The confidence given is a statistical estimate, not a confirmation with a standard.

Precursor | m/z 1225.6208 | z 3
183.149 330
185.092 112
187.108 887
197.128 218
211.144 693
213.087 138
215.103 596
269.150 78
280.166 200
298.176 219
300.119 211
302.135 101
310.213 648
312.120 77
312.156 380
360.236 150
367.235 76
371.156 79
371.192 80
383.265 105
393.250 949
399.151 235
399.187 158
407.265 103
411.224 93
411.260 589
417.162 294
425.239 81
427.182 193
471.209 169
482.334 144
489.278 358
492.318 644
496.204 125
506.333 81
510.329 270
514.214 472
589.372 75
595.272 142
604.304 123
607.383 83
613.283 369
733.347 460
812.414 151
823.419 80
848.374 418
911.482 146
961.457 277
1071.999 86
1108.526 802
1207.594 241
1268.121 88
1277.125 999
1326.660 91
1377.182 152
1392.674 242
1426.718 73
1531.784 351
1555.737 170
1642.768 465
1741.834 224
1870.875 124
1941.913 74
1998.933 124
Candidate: DVSDPVPLVTVPSLLGSGAEVSYNAVFIDEDEGRK (very high)
Modified residues: none
Theoretical neutral mass: 3673.8363 Da
Precursor mass error: +1.2 ppm
Intensity explained: 81%
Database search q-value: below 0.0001
Source protein: Alcohol dehydrogenase, iron-containing (CT1152, Q8KDA2)
Neutral mass: 3673.841 Da
Peak identities: {"PL-CO internal": 183.15, "PS internal": 185.09, "a2": 187.11, "PV internal": 197.13, "PL internal": 211.14, "DP internal": 213.09, "b2": 215.10, "TVP-H2O internal": 280.17, "TVP internal": 298.18, "SDP internal": 300.12, "b3": 302.14, "VPL internal": 310.21, "DPV internal": 312.16, "y3": 360.24, "b4-H2O": 399.15, "VSDP internal": 399.19, "PVPL internal": 407.27, "PLVT internal": 411.26, "b4": 417.16, "y4": 489.28, "b5-H2O": 496.20, "PVPLV internal": 506.33, "PLVTV internal": 510.33, "b5": 514.21, "b6-H2O": 595.27, "y5": 604.30, "PVPLVT internal": 607.38, "b6": 613.28, "y6": 733.35, "b8": 823.42, "y7": 848.37, "y8": 961.46, "y20++": 1072.00, "y9": 1108.53, "y10": 1207.59, "y24-H2O++": 1268.12, "y24++": 1277.13, "y25++": 1326.66, "y26++": 1377.18, "y12": 1392.67, "y27++": 1426.72, "y29++": 1531.78, "y13": 1555.74, "y14": 1642.77, "y15": 1741.83, "y16": 1870.88, "y17": 1941.91, "y18": 1998.93}

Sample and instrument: The biological material was derived from Chlorobaculum tepidum TLS. Proteolysis was carried out with trypsin. Fragmentation method: HCD.